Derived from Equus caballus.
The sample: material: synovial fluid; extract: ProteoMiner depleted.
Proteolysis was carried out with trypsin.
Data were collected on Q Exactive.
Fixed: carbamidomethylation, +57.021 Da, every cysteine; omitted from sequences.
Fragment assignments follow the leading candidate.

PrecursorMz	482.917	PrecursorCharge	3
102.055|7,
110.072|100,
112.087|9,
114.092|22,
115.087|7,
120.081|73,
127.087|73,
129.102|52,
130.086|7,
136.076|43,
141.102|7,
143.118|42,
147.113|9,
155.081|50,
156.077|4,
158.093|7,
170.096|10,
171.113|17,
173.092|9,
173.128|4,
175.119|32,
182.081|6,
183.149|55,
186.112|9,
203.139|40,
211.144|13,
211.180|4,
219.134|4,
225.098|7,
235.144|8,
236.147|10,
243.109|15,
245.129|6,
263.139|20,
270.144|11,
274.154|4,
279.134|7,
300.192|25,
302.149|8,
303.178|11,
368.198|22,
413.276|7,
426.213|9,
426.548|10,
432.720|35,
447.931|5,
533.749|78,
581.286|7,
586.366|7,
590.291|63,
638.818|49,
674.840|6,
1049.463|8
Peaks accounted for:
175.12 → y1 +R
303.18 → y3 +GA
368.20 → y6(2+) +FRE
432.72 → y7(2+) +E
533.75 → y9(2+) +SD
590.29 → y10(2+) +L
638.82 → y11(2+) +P
426.21 → y11(3+)
171.11 → b2 +VA
158.09 → y1-NH3
1049.46 → y9-NH3
581.29 → y10-H2O(2+)
143.12 → a2
102.06 → imm. E
112.09 → imm. R-NH3
120.08 → imm. F
426.55 → y11(3+) iso1
Top hit: VAPLSDEFREGAR (prob. 99%)
Modifications: none | Bonds covered: 7 of 12 | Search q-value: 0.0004 | Protein: Apolipoprotein A-I (APOA1, A0A3Q2KK07) | Location: 120-132 | Taxon: Equus caballus | Order taken from the database: V1-A2, S5-D6, F8-E10, G11-A12